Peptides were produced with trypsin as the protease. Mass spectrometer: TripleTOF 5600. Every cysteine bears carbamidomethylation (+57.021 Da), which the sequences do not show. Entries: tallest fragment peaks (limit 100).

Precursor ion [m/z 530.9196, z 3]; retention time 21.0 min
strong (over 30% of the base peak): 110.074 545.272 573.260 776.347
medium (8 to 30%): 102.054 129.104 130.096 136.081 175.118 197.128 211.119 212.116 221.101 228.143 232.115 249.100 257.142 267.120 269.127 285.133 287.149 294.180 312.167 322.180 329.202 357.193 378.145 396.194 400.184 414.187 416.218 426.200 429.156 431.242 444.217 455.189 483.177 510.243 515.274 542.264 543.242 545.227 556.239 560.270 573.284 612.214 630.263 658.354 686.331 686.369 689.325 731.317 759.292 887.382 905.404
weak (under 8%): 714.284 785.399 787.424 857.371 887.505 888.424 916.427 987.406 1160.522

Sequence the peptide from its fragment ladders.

Precursor at m/z 530.9196 and 3+, hence neutral mass 1589.737 Da.

Take water plus a proton (19.018) as the start and read the y series from the C-terminus:
y2 294.180: +275.162 = a gap that could be F + K
y3 431.242: +137.062 = H
y5 689.325: +258.083 = maybe E + E
y6 776.347: +87.022 = S
y7 905.404: +129.057 = E
The gap from the last y ion to the whole peptide (MH+) is 685.34, which corresponds to a gap that this step does not resolve

b series, N-terminal residue first, counted from a proton (1.007):
b2 228.143: +227.136 = a gap that could be A + R, or L/I + N, or Q + V
b3 357.193: +129.050 = E
b4 444.217: +87.024 = S
b5 573.260: +129.043 = E
b(n) 1160.522: +587.262 = a gap that this step does not resolve
Gap between the last b ion and the whole peptide (MH+, less water): 412.21 = a gap that this step does not resolve

b 573.260 plus y 905.404 differs from the neutral mass plus two protons by 113.09 = L/I

That gives {227.136}ESELES{258.083}H{275.162}; these steps do not settle the rest. Leu and Ile weigh the same, so both are written L.

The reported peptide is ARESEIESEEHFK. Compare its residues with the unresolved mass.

AR accounts for the 227.136 gap (calc. 227.138).
EE accounts for the 258.083 gap (calc. 258.085).
FK accounts for the 275.162 gap (calc. 275.163).
The peptide's calculated mass is 1589.732 Da.

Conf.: near certain, 99%
Peak annotations: y2 = 294.180 | y3 = 431.242 | y5 = 689.325 | y6 = 776.347 | y7 = 905.404 | b2 = 228.143 | b3 = 357.193 | b4 = 444.217 | b5 = 573.260 | b10 = 1160.522 | y4-H2O = 542.264 | y7-H2O = 887.382 | b2-NH3 = 211.119 | b5-NH3 = 556.239 | immonium E = 102.054 | immonium H = 110.074